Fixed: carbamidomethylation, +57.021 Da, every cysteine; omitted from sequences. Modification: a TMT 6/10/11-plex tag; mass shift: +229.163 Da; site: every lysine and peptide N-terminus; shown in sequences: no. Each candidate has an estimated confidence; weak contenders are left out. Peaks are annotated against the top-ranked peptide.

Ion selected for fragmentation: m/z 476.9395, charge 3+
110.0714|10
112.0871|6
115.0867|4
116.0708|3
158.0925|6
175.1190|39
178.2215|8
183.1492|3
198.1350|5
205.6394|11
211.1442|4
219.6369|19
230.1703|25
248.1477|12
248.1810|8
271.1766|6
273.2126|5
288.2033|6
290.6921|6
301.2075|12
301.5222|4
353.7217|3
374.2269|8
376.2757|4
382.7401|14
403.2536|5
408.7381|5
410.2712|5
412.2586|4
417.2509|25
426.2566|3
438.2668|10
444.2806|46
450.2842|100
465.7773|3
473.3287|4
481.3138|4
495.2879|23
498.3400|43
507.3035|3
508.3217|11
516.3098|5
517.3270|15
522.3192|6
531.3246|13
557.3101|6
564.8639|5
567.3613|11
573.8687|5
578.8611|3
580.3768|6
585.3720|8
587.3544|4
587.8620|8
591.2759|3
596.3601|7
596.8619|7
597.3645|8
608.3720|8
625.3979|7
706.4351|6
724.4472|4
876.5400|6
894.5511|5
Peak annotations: 444.2806 p-H3PO4+++, 498.3400 y4, 175.1190 y1, 230.1703 tag ion, 417.2509 b6-H3PO4++, 495.2879 b3, 219.6369 b2++, 382.7401 b5++, 301.2075 b1, 248.1477 b3++, 567.3613 y5-H3PO4, 110.0714 Imm-H, 438.2668 b2, 608.3720 b4, 374.2269 b5-NH3++, 158.0925 y1-NH3, 580.3768 a4, 288.2033 y2, 271.1766 y2-NH3, 522.3192 b8-H3PO4++, 112.0871 Imm-R-NH3, 273.2126 a1, 410.2712 a2, 211.1442 int. PL, 481.3138 y4-NH3, 183.1492 int. PL-CO, 578.8611 b9-H3PO4++, 465.7773 b7-H3PO4++
Likeliest peptide: AHGLRS[Phospho]PLLR (confidence 0.99)
Intensity explained: 54% | Backbone bonds with an ion: 8 of 9 | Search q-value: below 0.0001 | Protein: TBC1 domain family member 4 (Tbc1d4, Q8BYJ6) | Residues: 668-677 | Species: Mus musculus | Observed mass: 1427.797 Da | Residues whose order the peaks leave open: P7-L8

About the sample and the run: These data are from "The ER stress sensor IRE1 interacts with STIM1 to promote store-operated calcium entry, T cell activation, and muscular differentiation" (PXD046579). The sample was taken from Mus musculus. Protease: trypsin. The peptide ions were fragmented by HCD; the mass spectrometer was Orbitrap Fusion Lumos.